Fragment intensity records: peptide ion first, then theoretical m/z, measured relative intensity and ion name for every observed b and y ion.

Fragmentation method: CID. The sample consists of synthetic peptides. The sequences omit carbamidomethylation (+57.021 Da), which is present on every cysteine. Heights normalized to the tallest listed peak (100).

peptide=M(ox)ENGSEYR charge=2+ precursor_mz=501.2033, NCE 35
{175.119, 7} y1
{277.085, 29} b2
{338.182, 77} y2
{391.128, 19} b3
{448.150, 15} b4
{467.225, 18} y3
{535.182, 3} b5
{554.257, 10} y4
{611.278, 57} y5
{664.224, 11} b6
{725.321, 100} y6
{827.288, 4} b7
{854.364, 8} y7

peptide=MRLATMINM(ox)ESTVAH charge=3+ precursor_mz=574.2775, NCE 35
{201.120, 5} b3²⁺
{214.119, 2} y4²⁺
{227.114, 11} y2
{287.163, 2} b5²⁺
{288.149, 8} b2
{322.156, 3} y6²⁺
{326.182, 12} y3
{352.683, 7} b6²⁺
{395.674, 19} y7²⁺
{401.233, 6} b3
{409.225, 17} b7²⁺
{427.230, 30} y4
{452.695, 52} y8²⁺
{466.246, 17} b8²⁺
{472.270, 34} b4
{509.237, 32} y9²⁺
{514.262, 100} y5
{539.764, 76} b9²⁺
{574.757, 1} y10²⁺
{604.285, 66} b10²⁺
{625.281, 27} y11²⁺
{643.305, 79} y6
{647.801, 29} b11²⁺
{698.325, 21} b12²⁺
{704.358, 40} b6
{717.342, 21} y13²⁺
{747.859, 27} b13²⁺
{783.378, 19} b14²⁺
{790.340, 17} y7
{795.392, 8} y14²⁺
{817.442, 43} b7
{904.383, 26} y8
{931.485, 11} b8
{1017.467, 2} y9
{1078.521, 3} b9
{1148.507, 1} y10
{1207.563, 1} b10
{1249.555, 1} y11

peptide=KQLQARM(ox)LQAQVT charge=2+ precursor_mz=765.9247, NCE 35
{219.134, 1} y2
{257.161, 1} b2
{347.193, 1} y3
{363.224, 1} b6²⁺
{370.245, 1} b3
{418.230, 1} y4
{436.742, 1} b7²⁺
{481.758, 1} y8²⁺
{493.284, 1} b8²⁺
{498.303, 1} b4
{517.277, 1} y9²⁺
{546.288, 1} y5
{557.313, 6} b9²⁺
{569.341, 3} b5
{581.306, 1} y10²⁺
{592.832, 11} b10²⁺
{656.861, 37} b11²⁺
{659.372, 1} y6
{701.877, 2} y12²⁺
{706.396, 100} b12²⁺
{725.442, 10} b6
{806.408, 1} y7
{872.477, 2} b7
{962.509, 3} y8
{985.561, 7} b8
{1033.546, 3} y9
{1113.620, 9} b9
{1161.604, 2} y10
{1184.657, 7} b10
{1274.688, 4} y11
{1312.715, 1} b11
{1402.747, 1} y12
{1411.784, 1} b12

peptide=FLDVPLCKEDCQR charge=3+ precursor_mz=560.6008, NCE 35
{175.119, 1} y1
{232.108, 1} y3²⁺
{261.160, 25} b2
{289.621, 1} y4²⁺
{303.178, 1} y2
{354.142, 1} y5²⁺
{376.187, 20} b3
{418.190, 2} y6²⁺
{463.208, 3} y3
{475.255, 19} b4
{487.262, 1} b8²⁺
{498.205, 3} y7²⁺
{551.784, 7} b9²⁺
{554.747, 1} y8²⁺
{572.308, 1} b5
{578.235, 2} y4
{603.274, 100} y9²⁺
{609.297, 2} b10²⁺
{652.808, 27} y10²⁺
{685.392, 1} b6
{689.312, 1} b11²⁺
{707.278, 2} y5
{753.342, 1} b12²⁺
{766.863, 25} y12²⁺
{835.373, 1} y6
{845.423, 1} b7
{973.518, 1} b8
{995.403, 1} y7
{1102.560, 1} b9
{1108.487, 1} y8
{1205.540, 1} y9

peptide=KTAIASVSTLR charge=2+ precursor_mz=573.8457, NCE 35
{175.119, 3} y1
{230.150, 8} b2
{243.158, 1} b5²⁺
{288.179, 2} y5²⁺
{288.203, 2} y2
{301.187, 2} b3
{336.208, 1} b7²⁺
{367.214, 1} y7²⁺
{389.251, 5} y3
{414.271, 18} b4
{423.756, 1} y8²⁺
{430.248, 1} b9²⁺
{459.274, 1} y9²⁺
{476.283, 22} y4
{485.308, 18} b5
{662.383, 60} y6
{671.409, 9} b7
{733.420, 100} y7
{758.441, 3} b8
{846.504, 26} y8
{859.488, 2} b9
{917.541, 67} y9
{972.572, 5} b10
{1018.589, 89} y10

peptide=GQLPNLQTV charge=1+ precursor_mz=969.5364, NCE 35
{299.171, 1} b3
{347.193, 1} y3
{396.224, 1} b4
{460.277, 1} y4
{510.267, 3} b5
{574.320, 1} y5
{623.351, 26} b6
{671.372, 100} y6
{751.410, 39} b7
{784.456, 34} y7
{852.457, 27} b8
{912.515, 1} y8

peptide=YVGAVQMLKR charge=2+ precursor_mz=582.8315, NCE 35
{175.119, 4} y1
{263.139, 13} b2
{303.214, 5} y2
{320.160, 11} b3
{338.202, 3} y5²⁺
{387.736, 6} y6²⁺
{391.198, 13} b4
{416.298, 6} y3
{423.255, 7} y7²⁺
{451.766, 100} y8²⁺
{490.266, 7} b5
{495.776, 3} b9²⁺
{501.300, 23} y9²⁺
{547.338, 18} y4
{618.325, 4} b6
{675.397, 36} y5
{749.365, 10} b7
{774.465, 28} y6
{845.503, 10} y7
{862.449, 6} b8
{902.524, 88} y8
{990.544, 3} b9
{1001.592, 3} y9

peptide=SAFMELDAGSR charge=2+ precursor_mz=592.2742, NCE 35
{175.119, 1} y1
{262.151, 8} y2
{306.145, 23} b3
{319.172, 22} y3
{374.185, 1} y7²⁺
{390.210, 23} y4
{437.185, 12} b4
{439.705, 2} y8²⁺
{505.237, 43} y5
{513.240, 100} y9²⁺
{566.228, 26} b5
{618.321, 50} y6
{679.312, 28} b6
{747.363, 57} y7
{794.339, 15} b7
{865.376, 17} b8
{878.404, 42} y8
{922.398, 10} b9
{1009.430, 4} b10
{1025.472, 14} y9

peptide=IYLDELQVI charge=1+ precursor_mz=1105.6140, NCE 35
{390.239, 1} b3
{472.313, 2} y4
{505.266, 4} b4
{601.356, 2} y5
{634.308, 10} b5
{716.383, 1} y6
{747.392, 20} b6
{829.467, 3} y7
{875.451, 54} b7
{974.519, 100} b8
{992.530, 1} y8

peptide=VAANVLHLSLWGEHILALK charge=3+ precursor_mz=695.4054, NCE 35
{222.663, 1} y4²⁺
{242.150, 4} b3
{260.197, 6} y2
{279.205, 1} y5²⁺
{331.234, 10} y3
{347.734, 12} y6²⁺
{353.206, 3} b7²⁺
{356.193, 14} b4
{412.255, 2} y7²⁺
{440.766, 21} y8²⁺
{444.318, 23} y4
{453.264, 3} b9²⁺
{455.261, 14} b5
{509.806, 2} b10²⁺
{557.402, 17} y5
{568.345, 6} b6
{590.348, 9} y10²⁺
{602.846, 5} b11²⁺
{631.356, 8} b12²⁺
{633.864, 32} y11²⁺
{695.878, 1} b13²⁺
{705.404, 9} b7
{758.935, 53} y13²⁺
{764.407, 35} b14²⁺
{818.488, 13} b8
{820.949, 28} b15²⁺
{823.504, 17} y7
{880.525, 70} y8
{905.520, 16} b9
{922.033, 100} y16²⁺
{1018.604, 23} b10
{1066.604, 39} y9
{1179.688, 8} y10
{1204.684, 8} b11
{1261.705, 2} b12
{1266.720, 16} y11
{1379.805, 7} y12
{1390.748, 5} b13
{1516.863, 1} y13
{1527.807, 1} b14
{1629.948, 1} y14
{1640.891, 1} b15

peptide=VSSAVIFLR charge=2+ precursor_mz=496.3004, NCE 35
{175.119, 4} y1
{187.108, 15} b2
{274.140, 1} b3
{274.681, 1} y4²⁺
{288.203, 14} y2
{324.216, 4} y5²⁺
{345.177, 14} b4
{403.250, 9} y7²⁺
{435.271, 50} y3
{444.245, 37} b5
{446.766, 3} y8²⁺
{548.355, 100} y4
{557.329, 21} b6
{647.424, 44} y5
{704.398, 7} b7
{718.461, 13} y6
{805.493, 60} y7
{817.482, 6} b8
{892.525, 11} y8

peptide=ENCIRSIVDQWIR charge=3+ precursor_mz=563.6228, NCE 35
{175.119, 6} y1
{237.645, 1} y3²⁺
{244.093, 6} b2
{288.203, 15} y2
{301.674, 3} y4²⁺
{337.158, 1} b5²⁺
{359.188, 12} y5²⁺
{380.674, 6} b6²⁺
{404.123, 3} b3
{408.722, 36} y6²⁺
{437.216, 12} b7²⁺
{465.264, 5} y7²⁺
{474.282, 40} y3
{486.750, 12} b8²⁺
{508.780, 4} y8²⁺
{586.830, 19} y9²⁺
{602.341, 21} y4
{608.293, 4} b10²⁺
{643.372, 17} y10²⁺
{673.309, 3} b5
{701.333, 9} b11²⁺
{717.368, 74} y5
{723.388, 25} y11²⁺
{757.875, 5} b12²⁺
{760.341, 3} b6
{780.409, 5} y12²⁺
{816.436, 100} y6
{873.425, 5} b7
{929.520, 1} y7
{972.493, 2} b8
{1016.552, 2} y8
{1087.520, 1} b9
{1215.579, 1} b10

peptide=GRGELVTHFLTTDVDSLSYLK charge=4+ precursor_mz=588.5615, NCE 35
{214.130, 1} b2
{255.650, 1} y4²⁺
{257.143, 1} b5²⁺
{260.197, 2} y2
{271.151, 1} b3
{284.156, 1} b8³⁺
{312.192, 1} y5²⁺
{333.179, 1} b9³⁺
{355.708, 2} y6²⁺
{357.201, 1} b7²⁺
{370.873, 1} b10³⁺
{400.194, 1} b4
{404.556, 6} b11³⁺
{413.221, 9} y7²⁺
{423.260, 8} y3
{425.730, 1} b8²⁺
{438.238, 1} b12³⁺
{462.755, 5} y8²⁺
{476.581, 4} b13³⁺
{499.264, 1} b9²⁺
{509.604, 8} b14³⁺
{510.292, 45} y4
{513.278, 2} b5
{520.269, 1} y9²⁺
{546.951, 1} y14³⁺
{547.946, 11} b15³⁺
{555.806, 5} b10²⁺
{576.957, 12} b16³⁺
{580.633, 4} y15³⁺
{606.330, 10} b11²⁺
{612.346, 1} b6
{621.317, 2} y11²⁺
{623.376, 10} y5
{643.662, 14} b18³⁺
{651.351, 1} y17³⁺
{656.854, 7} b12²⁺
{694.365, 1} y18³⁺
{698.016, 2} b19³⁺
{710.408, 12} y6
{713.372, 1} y19³⁺
{713.394, 1} b7
{714.367, 100} b13²⁺
{735.711, 12} b20³⁺
{751.393, 2} y13²⁺
{763.902, 25} b14²⁺
{765.406, 5} y20³⁺
{821.415, 13} b15²⁺
{825.435, 23} y7
{850.453, 1} b8
{864.931, 10} b16²⁺
{870.446, 1} y15²⁺
{921.473, 1} b17²⁺
{924.504, 2} y8
{976.522, 1} y17²⁺
{997.521, 1} b9
{1039.531, 1} y9
{1046.521, 2} b19²⁺

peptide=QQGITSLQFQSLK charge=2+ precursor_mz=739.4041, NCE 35
{257.124, 2} b2
{260.197, 1} y2
{314.146, 1} b3
{347.229, 13} y3
{427.230, 4} b4
{432.253, 1} y7²⁺
{475.287, 11} y4
{526.293, 1} y9²⁺
{528.278, 2} b5
{582.835, 2} y10²⁺
{611.346, 4} y11²⁺
{615.310, 1} b6
{622.356, 30} y5
{675.375, 4} y12²⁺
{728.394, 2} b7
{750.414, 30} y6
{856.452, 3} b8
{863.499, 21} y7
{950.531, 47} y8
{1003.521, 2} b9
{1051.578, 100} y9
{1131.579, 3} b10
{1164.662, 3} y10
{1218.611, 1} b11
{1221.684, 18} y11
{1331.695, 2} b12
{1349.742, 1} y12